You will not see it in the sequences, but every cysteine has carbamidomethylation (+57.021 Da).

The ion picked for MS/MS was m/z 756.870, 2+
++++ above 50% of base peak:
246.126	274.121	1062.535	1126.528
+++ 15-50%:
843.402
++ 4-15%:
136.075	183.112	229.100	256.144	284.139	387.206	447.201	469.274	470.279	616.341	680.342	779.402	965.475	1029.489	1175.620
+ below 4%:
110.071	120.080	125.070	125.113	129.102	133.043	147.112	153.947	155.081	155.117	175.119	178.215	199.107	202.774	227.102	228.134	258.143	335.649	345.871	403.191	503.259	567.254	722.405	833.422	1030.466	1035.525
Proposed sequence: CIIPWYIM[Oxidation]TSGR
Assignment confidence: 99%
Lower-ranked matches: none found
Backbone bonds with an ion: 7 of 11; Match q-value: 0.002
Matched peaks: a1 133.043, Y immonium 136.075, y1 175.119, a2 246.126, internal PW-28 256.144, b2 274.121, internal PW 284.139, b3 387.206, y4-17 403.191, internal PWY 447.201, y5-64 503.259, y5 567.254, y6-64 616.341, y6 680.342, y7-64 779.402, y7 843.402, y8 1029.489, y9-64 1062.535, y9 1126.528, y10-64 1175.620

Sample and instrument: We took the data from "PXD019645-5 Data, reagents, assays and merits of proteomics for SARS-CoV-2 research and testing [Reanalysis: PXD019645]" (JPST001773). Deep-scale proteomes of cell line models used in SARS-CoV-2 research (Calu-3, Caco-2, ACE2-transfected A549, Vero E6) and proteome changes upon viral infection of Vero E6 cells, reanalysed here. Digestion protease: trypsin. Run on Orbitrap Fusion Lumos.